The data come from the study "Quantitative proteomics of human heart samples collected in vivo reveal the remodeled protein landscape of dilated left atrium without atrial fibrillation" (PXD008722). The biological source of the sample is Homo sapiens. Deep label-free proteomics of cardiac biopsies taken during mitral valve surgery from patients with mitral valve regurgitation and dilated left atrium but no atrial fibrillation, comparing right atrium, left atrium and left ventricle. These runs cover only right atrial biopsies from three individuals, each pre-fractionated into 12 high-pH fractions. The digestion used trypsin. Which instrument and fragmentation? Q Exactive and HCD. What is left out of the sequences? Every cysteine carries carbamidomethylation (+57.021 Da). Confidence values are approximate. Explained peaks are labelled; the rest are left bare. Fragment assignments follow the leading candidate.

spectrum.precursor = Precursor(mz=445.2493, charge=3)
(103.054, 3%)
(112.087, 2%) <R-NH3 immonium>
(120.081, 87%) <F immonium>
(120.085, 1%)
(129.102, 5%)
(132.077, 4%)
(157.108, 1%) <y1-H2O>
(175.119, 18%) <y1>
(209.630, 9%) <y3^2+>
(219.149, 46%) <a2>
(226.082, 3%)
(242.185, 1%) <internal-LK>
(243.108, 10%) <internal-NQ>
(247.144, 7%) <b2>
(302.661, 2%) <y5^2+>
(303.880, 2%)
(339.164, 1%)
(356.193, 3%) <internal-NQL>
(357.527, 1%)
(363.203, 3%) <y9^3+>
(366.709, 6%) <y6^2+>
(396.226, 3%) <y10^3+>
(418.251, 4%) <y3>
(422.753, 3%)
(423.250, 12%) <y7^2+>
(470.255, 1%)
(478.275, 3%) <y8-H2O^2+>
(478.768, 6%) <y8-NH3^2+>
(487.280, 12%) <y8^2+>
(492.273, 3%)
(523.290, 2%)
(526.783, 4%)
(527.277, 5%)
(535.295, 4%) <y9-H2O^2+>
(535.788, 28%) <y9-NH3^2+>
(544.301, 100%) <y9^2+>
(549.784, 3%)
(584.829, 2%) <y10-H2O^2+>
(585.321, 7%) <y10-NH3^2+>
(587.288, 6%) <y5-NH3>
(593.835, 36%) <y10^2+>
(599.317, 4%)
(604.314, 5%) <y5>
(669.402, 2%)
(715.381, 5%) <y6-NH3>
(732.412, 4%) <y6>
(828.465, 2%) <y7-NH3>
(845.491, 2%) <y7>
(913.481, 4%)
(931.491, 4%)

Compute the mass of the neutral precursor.
With 1.00728 as the proton mass, (m/z − 1.00728) × 3 = 1332.726 Da.

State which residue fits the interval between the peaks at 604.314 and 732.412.
The separation is 128.098, consistent with lysine (K) at residue mass 128.095.

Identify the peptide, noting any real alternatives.
* FVNQLKGESRR (confidence 0.99)